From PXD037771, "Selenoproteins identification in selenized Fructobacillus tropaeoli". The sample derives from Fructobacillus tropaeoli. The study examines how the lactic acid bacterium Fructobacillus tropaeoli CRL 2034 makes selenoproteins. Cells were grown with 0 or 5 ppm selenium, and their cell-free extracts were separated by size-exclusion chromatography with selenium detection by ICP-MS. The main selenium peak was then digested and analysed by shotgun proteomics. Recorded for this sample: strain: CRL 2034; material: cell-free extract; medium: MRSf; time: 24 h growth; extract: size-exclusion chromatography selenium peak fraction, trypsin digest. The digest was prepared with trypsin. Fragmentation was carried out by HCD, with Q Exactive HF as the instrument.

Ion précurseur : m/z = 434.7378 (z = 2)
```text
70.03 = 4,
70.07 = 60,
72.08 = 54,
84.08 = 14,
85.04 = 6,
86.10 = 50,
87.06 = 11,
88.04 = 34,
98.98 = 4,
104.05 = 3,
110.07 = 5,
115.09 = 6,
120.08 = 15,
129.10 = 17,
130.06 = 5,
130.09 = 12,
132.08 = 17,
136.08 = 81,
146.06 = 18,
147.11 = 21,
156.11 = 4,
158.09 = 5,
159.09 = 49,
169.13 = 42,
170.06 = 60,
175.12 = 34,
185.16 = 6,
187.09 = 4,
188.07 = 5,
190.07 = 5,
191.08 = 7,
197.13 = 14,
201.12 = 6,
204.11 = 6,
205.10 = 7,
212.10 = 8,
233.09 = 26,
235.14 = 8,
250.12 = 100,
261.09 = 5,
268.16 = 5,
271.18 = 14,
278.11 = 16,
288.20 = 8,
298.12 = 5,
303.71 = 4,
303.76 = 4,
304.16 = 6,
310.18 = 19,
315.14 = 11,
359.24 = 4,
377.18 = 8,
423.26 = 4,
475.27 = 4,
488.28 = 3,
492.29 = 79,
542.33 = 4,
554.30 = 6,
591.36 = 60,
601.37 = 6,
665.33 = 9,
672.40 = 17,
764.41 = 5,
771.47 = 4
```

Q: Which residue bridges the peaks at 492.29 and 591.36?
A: The residue mass of valine (V) is 99.07, which matches the gap of 99.07.

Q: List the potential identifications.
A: NYVGFIR
Estimated probability: 0.95

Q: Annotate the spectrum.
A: 72.08 is immonium V | 86.10 is immonium L/I | 87.06 is a1 | 120.08 is immonium F | 136.08 is immonium Y | 158.09 is y1-NH3 | 175.12 is y1 | 205.10 is internal GF | 250.12 is a2 | 261.09 is b2-NH3 | 271.18 is y2-NH3 | 278.11 is b2 | 288.20 is y2 | 304.16 is internal VGF | 377.18 is b3 | 475.27 is y4-NH3 | 492.29 is y4 | 591.36 is y5

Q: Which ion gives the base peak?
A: m/z 250.12 = a2; the first 2 residues (NY), charge 1+, minus CO.

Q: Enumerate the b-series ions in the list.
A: b2 and b3.

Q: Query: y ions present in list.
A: y1, y2, y4 and y5.

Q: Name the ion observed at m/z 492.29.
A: m/z 492.29 is due to y4, that is, the last 4 residues (GFIR), charge 1+.